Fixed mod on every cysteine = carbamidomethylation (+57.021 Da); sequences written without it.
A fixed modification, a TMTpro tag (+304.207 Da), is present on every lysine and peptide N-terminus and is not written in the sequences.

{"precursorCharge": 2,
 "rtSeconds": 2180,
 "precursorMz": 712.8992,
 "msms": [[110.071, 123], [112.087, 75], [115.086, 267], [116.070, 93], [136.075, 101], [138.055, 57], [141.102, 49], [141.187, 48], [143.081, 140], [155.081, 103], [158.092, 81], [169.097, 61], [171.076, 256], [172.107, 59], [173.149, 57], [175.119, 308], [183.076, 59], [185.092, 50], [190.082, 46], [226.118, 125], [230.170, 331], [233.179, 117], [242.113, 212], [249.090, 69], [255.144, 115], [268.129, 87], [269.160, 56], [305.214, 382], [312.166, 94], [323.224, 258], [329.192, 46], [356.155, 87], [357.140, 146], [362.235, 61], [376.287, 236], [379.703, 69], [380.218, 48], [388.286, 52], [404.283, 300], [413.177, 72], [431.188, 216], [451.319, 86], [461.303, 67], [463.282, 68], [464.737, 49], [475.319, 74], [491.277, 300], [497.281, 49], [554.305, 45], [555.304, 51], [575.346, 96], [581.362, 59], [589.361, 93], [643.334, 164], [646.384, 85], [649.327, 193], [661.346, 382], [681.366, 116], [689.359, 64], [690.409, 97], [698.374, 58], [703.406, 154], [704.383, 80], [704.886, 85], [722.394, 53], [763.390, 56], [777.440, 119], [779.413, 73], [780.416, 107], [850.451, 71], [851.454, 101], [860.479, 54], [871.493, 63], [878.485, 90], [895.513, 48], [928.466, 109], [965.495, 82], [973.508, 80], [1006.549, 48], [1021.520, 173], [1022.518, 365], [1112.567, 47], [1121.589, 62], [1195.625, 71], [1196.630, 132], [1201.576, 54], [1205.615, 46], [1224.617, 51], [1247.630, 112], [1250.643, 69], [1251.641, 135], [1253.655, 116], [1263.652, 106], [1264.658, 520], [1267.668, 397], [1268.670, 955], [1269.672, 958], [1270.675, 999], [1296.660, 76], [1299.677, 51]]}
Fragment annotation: 175.119 is y1; 329.192 is y3; 497.281 is y5; 554.305 is y6; 722.394 is y8; 779.413 is y9; 850.451 is y10; 1021.520 is y12; 404.283 is b1; 461.303 is b2; 575.346 is b3; 646.384 is b4; 703.406 is b5; 871.493 is b7; 158.092 is y1-NH3; 255.144 is y2-NH3; 312.166 is y3-NH3; 376.287 is a1; 704.383 is prec-NH3++; 112.087 is imm(R-NH3); 305.214 is intact tag; 704.886 is prec-NH3++ isotope
Best match: VGNAGPAGPAGPR
Est. probability: 0.99
PTMs: only the fixed ones | Monoisotopic mass: 1423.7857 Da | Share of listed intensity explained: 19% | Protein match: Collagen alpha-2(I) chain (COL1A2, P08123) | Neutral mass: 1423.784 Da | Termini: one end was not made by the enzyme | Order not shown by the fragments: P6-A7, P9-A10, G11-P12

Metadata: The origin of the sample is Homo sapiens. The protease here was trypsin. The spectra come from Orbitrap Exploris 480, and fragmentation was by HCD.